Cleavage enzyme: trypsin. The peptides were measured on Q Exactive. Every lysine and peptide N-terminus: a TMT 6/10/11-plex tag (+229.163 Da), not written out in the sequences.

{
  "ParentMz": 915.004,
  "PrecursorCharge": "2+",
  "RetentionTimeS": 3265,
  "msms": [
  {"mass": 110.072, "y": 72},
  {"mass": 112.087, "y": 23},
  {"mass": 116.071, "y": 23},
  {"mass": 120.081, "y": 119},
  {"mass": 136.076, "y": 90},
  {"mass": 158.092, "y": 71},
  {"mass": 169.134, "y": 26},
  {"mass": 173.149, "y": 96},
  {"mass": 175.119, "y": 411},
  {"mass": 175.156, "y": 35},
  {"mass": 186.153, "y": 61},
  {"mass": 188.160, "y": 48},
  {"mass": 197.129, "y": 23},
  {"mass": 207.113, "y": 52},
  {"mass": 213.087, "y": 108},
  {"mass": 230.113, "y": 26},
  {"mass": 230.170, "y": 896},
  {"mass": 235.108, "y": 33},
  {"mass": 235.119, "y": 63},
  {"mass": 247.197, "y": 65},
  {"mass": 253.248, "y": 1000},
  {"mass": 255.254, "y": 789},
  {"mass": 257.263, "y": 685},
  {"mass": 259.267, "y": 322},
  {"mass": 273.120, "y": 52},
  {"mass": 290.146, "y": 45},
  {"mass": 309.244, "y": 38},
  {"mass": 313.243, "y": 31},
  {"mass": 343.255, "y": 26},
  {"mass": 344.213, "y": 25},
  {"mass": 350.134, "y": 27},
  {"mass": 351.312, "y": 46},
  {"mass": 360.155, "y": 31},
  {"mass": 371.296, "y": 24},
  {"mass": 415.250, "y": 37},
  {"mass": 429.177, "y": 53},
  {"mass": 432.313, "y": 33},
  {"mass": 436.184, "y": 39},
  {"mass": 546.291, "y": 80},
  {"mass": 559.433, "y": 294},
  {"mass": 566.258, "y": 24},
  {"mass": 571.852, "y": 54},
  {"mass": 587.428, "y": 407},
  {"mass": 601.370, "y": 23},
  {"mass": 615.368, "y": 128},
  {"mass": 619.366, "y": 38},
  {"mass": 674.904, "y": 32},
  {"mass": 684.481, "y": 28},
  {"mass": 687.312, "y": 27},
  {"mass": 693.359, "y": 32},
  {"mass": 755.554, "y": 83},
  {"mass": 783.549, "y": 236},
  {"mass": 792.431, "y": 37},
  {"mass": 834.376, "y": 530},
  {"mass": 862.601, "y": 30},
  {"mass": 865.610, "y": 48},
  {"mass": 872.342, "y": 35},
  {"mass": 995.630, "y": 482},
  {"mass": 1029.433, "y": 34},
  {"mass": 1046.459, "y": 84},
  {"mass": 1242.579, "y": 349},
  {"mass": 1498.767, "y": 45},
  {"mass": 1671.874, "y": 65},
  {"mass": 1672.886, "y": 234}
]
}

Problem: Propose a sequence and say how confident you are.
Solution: KPVPDFSFYDR (confidence 0.99)

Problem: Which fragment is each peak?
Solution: 112.087 immonium R-NH3 | 120.081 immonium F | 136.076 immonium Y | 158.092 y1-NH3 | 175.119 y1 | 230.170 intact tag | 273.120 y2-NH3 | 290.146 y2 | 350.134 int(DFS) | 360.155 int(PDF) | 436.184 y3-NH3 | 559.433 a1 | 571.852 b6++ | 587.428 b1 | 615.368 b7++ | 684.481 b2 | 687.312 y5 | 755.554 a3 | 783.549 b3 | 834.376 y6 | 995.630 b5 | 1029.433 y8-NH3 | 1046.459 y8 | 1242.579 y10